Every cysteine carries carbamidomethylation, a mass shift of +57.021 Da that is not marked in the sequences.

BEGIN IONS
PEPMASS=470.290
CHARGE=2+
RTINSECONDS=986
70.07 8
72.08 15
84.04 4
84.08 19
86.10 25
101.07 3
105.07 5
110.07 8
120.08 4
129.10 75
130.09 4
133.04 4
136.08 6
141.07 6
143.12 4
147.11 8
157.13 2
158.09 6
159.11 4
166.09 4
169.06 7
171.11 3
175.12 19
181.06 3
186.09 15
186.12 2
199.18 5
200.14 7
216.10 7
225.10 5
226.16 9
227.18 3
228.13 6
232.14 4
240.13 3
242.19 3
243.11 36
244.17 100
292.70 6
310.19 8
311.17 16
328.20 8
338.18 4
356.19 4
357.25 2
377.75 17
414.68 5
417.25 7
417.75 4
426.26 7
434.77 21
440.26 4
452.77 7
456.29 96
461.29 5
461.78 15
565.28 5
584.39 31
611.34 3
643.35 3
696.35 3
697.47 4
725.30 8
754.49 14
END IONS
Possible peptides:
  ANGLKPIAR 99%
Modified residues: none
Calculated mass: 938.5661 Da
Matched intensity: 52%
Bonds covered: 6 of 8
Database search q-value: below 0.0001
Protein: Uncharacterized protein (100115937, A0A7M7GG25)
Protein's organism: Nasonia vitripennis
Observed mass: 938.565 Da
Stretches of unproven order: P6-A8
Annotated peaks: 70.07 (P immonium) | 84.08 (K-NH3 immonium) | 86.10 (L/I immonium) | 143.12 (internal GL-CO) | 158.09 (a2) | 169.06 (b2-NH3) | 171.11 (internal GL) | 175.12 (y1) | 186.09 (b2) | 225.10 (b3-H2O) | 226.16 (internal KP) | 242.19 (internal LK) | 243.11 (b3) | 292.70 (y5 2+) | 328.20 (a4) | 338.18 (b4-H2O) | 356.19 (b4) | 377.75 (y7 2+) | 426.26 (y8-NH3 2+) | 434.77 (y8 2+) | 456.29 (y4) | 461.29 (precursor-H2O 2+) | 461.78 (precursor-NH3 2+) | 584.39 (y5) | 697.47 (y6) | 754.49 (y7)

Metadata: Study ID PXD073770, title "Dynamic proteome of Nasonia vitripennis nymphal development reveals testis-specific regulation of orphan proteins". The sample was taken from Nasonia vitripennis. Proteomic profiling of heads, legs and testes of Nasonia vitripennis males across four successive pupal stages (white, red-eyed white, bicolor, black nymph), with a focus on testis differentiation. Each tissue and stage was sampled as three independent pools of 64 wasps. The protease here was trypsin. Instrument = Q Exactive HF.